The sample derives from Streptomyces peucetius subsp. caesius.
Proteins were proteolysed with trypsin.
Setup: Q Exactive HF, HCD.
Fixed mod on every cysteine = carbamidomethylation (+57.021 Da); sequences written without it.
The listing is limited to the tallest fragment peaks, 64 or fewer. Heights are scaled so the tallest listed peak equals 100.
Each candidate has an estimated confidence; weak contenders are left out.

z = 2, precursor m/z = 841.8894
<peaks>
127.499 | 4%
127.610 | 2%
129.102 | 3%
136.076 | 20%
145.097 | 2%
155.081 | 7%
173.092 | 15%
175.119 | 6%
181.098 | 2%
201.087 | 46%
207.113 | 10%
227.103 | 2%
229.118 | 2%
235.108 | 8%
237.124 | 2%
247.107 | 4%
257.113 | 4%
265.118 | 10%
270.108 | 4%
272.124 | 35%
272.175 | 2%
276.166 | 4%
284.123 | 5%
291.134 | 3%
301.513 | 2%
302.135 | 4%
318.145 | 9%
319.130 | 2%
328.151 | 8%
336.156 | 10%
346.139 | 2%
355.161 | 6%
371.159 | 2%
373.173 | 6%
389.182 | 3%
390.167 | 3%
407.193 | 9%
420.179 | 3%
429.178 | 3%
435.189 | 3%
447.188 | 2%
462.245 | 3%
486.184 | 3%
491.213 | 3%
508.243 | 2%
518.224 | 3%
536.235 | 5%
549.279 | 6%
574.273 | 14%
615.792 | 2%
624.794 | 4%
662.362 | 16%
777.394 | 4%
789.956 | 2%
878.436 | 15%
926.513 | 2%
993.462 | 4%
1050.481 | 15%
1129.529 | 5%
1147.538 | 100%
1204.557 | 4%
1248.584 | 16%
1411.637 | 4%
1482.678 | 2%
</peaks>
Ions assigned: 175.119 y1; 276.166 y2; 462.245 y3; 549.279 y4; 662.362 y5; 777.394 y6; 878.436 y7; 993.462 y8; 1050.481 y9; 1147.538 y10; 574.273 y10(2+); 1248.584 y11; 624.794 y11(2+); 1411.637 y12; 1482.678 y13; 201.087 b2; 272.124 b3; 435.189 b4; 536.235 b5; 1129.529 y10-H2O; 615.792 y11-H2O(2+); 518.224 b5-H2O; 173.092 a2; 407.193 a4; 508.243 a5; 155.081 int. PG; 207.113 int. AY-CO; 229.118 int. DL; 235.108 int. AY; 237.124 int. YT-CO; 247.107 int. YT-H2O; 265.118 int. YT; 270.108 int. PGD; 318.145 int. AYT-H2O; 336.156 int. AYT; 371.159 int. TPGD; 486.184 int. PGDTD; 136.076 Y immonium
Peptide call: AEAYTPGDTDLSWTR
Probability correct: 99%
Chemical formula: C73H107N19O27
Share of listed intensity explained: 83%
Bond coverage: 13 of 14
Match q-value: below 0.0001
Species: Streptomyces peucetius
Residues the ladder does not order: A1-E2